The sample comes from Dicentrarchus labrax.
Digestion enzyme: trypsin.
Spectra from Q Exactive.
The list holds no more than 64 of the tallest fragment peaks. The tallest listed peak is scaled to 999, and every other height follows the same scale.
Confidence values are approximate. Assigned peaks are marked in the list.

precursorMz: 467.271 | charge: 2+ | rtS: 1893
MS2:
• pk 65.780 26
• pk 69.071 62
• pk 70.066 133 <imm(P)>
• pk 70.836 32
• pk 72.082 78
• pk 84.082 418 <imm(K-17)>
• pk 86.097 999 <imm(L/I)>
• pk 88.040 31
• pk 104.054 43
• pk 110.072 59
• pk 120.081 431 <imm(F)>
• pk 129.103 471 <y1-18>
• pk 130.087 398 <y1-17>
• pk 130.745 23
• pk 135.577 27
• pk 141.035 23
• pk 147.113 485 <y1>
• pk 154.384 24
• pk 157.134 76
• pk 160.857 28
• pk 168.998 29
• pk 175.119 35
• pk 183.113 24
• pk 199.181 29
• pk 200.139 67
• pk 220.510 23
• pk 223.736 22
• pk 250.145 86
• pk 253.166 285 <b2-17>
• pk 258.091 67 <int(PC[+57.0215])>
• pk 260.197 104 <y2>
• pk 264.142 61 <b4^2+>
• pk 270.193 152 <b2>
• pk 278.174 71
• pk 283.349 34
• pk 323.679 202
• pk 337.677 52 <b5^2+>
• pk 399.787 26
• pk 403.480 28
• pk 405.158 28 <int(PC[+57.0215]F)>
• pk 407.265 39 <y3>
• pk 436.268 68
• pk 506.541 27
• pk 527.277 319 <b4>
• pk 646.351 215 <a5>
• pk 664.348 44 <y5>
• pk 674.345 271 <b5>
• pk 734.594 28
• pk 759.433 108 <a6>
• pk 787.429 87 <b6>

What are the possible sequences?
{"LRPC[+57.0215]FIK": "90%"}

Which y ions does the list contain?
y1, y2, y3 and y5.

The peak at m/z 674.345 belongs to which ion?
m/z 674.345: b5, the first 5 residues (LRPCF), charge 1+.

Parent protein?
Acetyl-CoA acetyltransferase 2 (A0A8C4HIF5), residues 263 to 269; the same sequence is also encoded elsewhere (other genes: 7).

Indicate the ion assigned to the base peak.
Peak m/z 86.097 -> imm(L/I): the immonium ion of leucine or isoleucine.